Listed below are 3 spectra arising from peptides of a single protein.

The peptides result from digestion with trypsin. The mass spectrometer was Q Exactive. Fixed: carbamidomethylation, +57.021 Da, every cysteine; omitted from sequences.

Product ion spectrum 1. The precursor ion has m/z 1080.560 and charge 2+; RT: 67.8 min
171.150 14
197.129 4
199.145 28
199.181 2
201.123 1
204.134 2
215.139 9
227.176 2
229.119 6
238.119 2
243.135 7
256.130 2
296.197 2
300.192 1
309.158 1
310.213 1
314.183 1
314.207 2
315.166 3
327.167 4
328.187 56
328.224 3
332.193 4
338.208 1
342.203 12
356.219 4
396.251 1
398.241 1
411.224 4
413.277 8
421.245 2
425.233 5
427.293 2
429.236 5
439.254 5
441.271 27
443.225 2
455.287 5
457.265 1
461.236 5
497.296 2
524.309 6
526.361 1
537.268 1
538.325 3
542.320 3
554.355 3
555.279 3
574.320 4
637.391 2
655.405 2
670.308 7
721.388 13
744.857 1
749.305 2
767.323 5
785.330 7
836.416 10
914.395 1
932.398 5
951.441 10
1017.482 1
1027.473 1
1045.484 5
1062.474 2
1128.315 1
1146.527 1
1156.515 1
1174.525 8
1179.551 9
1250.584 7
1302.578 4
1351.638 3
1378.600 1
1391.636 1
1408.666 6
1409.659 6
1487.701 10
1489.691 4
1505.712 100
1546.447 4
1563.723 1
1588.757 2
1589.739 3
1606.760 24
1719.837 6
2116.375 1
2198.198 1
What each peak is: y2 +GK 204.13 | y3 +Q 332.19 | y4 +E 461.24 | y5 +L 574.32 | y6 +F 721.39 | y7 +D 836.42 | y8 +D 951.44 | y10 +VE 1179.55 | y11 +A 1250.58 | y12 +T 1351.64 | y13 +G 1408.67 | y14 +P 1505.71 | y15 +T 1606.76 | y16 +I 1719.84 | b2 +VV 199.15 | b3 +E 328.19 | b4 +I 441.27 | b5 +I 554.36 | b6 +T 655.41 | y3-H2O 314.18 | y3-NH3 315.17 | y4-H2O 443.23 | y9-H2O 1062.47 | y13-NH3 1391.64 | y14-H2O 1487.70 | y15-H2O 1588.76 | y15-NH3 1589.74 | b6-H2O 637.39 | a2 171.15 | a3 300.19 | a4 413.28 | a5 526.36 | internal IT-H2O 197.13 | internal II-CO 199.18 | internal VE-CO 201.12 | internal IT 215.14 | internal II 227.18 | internal VE 229.12 | internal TPG-H2O 238.12 | internal EI 243.14 | internal TPG 256.13 | internal IIT-H2O 310.21 | internal PGTA 327.17 | internal IIT 328.22 | internal EII-H2O 338.21 | internal VEI 342.20 | internal EII 356.22 | internal VEII 455.29 | internal EIIT 457.27 | internal PGTAVE 555.28 | y13 M+1 1409.66
Rank 1: VVEIITPGTAVEDDFLEQGK
Estimated probability: 0.99

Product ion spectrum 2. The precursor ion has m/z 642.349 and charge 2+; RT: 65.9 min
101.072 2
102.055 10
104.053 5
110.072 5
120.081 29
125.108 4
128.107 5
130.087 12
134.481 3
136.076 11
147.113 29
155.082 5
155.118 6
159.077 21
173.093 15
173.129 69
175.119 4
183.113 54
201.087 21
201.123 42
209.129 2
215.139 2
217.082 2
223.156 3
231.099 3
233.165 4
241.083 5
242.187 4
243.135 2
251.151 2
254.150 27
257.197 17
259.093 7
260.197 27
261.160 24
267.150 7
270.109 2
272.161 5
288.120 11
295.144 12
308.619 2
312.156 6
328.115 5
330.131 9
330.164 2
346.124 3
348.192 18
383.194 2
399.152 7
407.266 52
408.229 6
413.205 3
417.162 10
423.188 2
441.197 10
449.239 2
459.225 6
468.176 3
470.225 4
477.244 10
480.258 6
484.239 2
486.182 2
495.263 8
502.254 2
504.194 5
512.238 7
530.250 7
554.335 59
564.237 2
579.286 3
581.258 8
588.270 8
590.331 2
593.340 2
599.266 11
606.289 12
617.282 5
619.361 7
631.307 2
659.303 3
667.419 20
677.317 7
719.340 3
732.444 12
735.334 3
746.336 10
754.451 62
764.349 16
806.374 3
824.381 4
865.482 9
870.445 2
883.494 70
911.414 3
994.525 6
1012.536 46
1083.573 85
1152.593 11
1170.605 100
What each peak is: y1 +K 147.11 | y2 +L 260.20 | y3 +F 407.27 | y4 +F 554.34 | y5 +L 667.42 | y6 +S 754.45 | y7 +E 883.49 | y8 +E 1012.54 | y9 +A 1083.57 | y10 +S 1170.61 | b2 +IS 201.12 | b3 +A 272.16 | b5 +EE 530.25 | b6 +S 617.28 | y1-NH3 130.09 | y2-H2O 242.19 | y7-H2O 865.48 | y8-H2O 994.53 | y10-H2O 1152.59 | b2-H2O 183.11 | b3-H2O 254.15 | b4-H2O 383.19 | b5-H2O 512.24 | b6-H2O 599.27 | a2 173.13 | a5 502.25 | internal SA 159.08 | internal AE-CO 173.09 | internal AE 201.09 | internal ES 217.08 | internal EE-CO 231.10 | internal LF-CO 233.17 | internal EE-H2O 241.08 | internal EE 259.09 | internal LF 261.16 | internal FF-CO 267.15 | internal SAE-H2O 270.11 | internal SAE 288.12 | internal FF 295.14 | internal ESL-H2O 312.16 | internal EES-H2O 328.12 | internal AEE 330.13 | internal ESL 330.16 | internal EES 346.12 | internal SLF 348.19 | internal LFF 408.23 | internal SAEE 417.16 | internal SLFF 495.26 | immonium E 102.06 | immonium F 120.08
Rank 1: ISAEESLFFLK
Estimated probability: 0.99

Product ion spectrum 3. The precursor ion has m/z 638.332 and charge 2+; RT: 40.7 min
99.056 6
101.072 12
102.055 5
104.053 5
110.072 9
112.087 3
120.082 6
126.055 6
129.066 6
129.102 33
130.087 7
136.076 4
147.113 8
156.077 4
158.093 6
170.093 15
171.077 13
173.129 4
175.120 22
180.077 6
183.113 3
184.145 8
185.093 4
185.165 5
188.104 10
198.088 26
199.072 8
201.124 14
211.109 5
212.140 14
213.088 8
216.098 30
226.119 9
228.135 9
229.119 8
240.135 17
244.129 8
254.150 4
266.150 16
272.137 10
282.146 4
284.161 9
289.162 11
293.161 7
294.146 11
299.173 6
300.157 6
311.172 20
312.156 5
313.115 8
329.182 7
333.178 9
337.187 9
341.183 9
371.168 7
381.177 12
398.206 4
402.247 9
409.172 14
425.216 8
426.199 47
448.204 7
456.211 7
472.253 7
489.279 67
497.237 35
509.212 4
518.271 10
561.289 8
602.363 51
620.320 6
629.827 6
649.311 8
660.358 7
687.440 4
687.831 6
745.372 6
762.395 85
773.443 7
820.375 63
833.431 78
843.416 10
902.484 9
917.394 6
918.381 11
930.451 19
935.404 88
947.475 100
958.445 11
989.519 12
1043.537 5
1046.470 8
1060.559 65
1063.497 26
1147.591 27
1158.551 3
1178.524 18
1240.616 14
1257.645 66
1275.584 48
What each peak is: y1 +R 175.12 | y2 +N 289.16 | y3 +L 402.25 | y4 +S 489.28 | y5 +I 602.36 | y6 +C 762.40 | y7 +A 833.43 | y8 +N 947.48 | y9 +L 1060.56 | y10 +S 1147.59 | b2 +QS 216.10 | b3 +L 329.18 | y1-NH3 158.09 | y2-NH3 272.14 | y4-NH3 472.25 | y6-NH3 745.37 | y8-NH3 930.45 | y9-NH3 1043.54 | b2-H2O 198.09 | b2-NH3 199.07 | b3-H2O 311.17 | b3-NH3 312.16 | b4-H2O 425.22 | b4-NH3 426.20 | b5-NH3 497.24 | a1 101.07 | a2 188.10 | internal SL-CO 173.13 | internal SL-H2O 183.11 | internal SL 201.12 | internal LN 228.14 | internal LNA 299.17 | immonium R-NH3 112.09
Rank 1: QSLNACISLNR
Estimated probability: 0.99
Probable second peptide in the scan: TNASELVLDGEK/2 at m/z 638.33, with y1 147.11 | y3 333.18 | y4 448.20 | y5 561.29 | y6 660.36 | y7 773.44 | y8 902.48 | y9 989.52

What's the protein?
DNA mismatch repair protein MutS (mutS, A0A0B7GVD8, Treponema phagedenis).

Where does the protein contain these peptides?
VVEIITPGTAVEDDFLEQGK (99-118), QSLNACISLNR (383-393), ISAEESLFFLK (394-404).

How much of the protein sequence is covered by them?
5% (42 of 882 residues).